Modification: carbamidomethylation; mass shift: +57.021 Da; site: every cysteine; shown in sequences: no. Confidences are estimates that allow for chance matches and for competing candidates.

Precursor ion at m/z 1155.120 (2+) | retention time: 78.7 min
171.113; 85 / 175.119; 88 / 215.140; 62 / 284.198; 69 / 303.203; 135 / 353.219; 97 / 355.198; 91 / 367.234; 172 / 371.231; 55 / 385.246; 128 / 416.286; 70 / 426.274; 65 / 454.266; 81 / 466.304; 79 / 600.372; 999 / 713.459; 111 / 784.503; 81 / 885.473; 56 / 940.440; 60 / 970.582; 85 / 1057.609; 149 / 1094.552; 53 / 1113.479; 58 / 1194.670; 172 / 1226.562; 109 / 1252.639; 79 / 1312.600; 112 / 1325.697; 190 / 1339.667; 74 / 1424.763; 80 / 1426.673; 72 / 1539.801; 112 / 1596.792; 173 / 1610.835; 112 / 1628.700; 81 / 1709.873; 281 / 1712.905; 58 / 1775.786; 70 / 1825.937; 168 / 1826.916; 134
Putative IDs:
1. VAITVNTADVMHSWAIPSLGVK | very high
Modifications: none
Elemental formula: C104H169N27O30S
Monoisotopic mass: 2308.2249 Da
Neutral mass: 2308.225 Da
Stretches of unproven order: V1-A2, N6-T7, P17-S18, G20-K22
Assignments: 171.113 -> b2, 215.140 -> int. IT, 284.198 -> b3, 303.203 -> y3, 355.198 -> int. PSLG, 367.234 -> b4-H2O, 385.246 -> b4, 416.286 -> y4, 454.266 -> int. PSLGV, 466.304 -> b5-H2O, 600.372 -> y6, 713.459 -> y7, 784.503 -> y8, 885.473 -> b9, 970.582 -> y9, 1057.609 -> y10, 1194.670 -> y11, 1252.639 -> b12, 1325.697 -> y12, 1339.667 -> b13, 1424.763 -> y13, 1539.801 -> y14, 1596.792 -> b15, 1610.835 -> y15, 1709.873 -> b16, 1825.937 -> y17

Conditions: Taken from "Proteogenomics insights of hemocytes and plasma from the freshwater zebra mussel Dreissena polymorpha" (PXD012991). Organism: Dreissena polymorpha. Proteins were subjected to digestion with trypsin. Spectra from Q Exactive.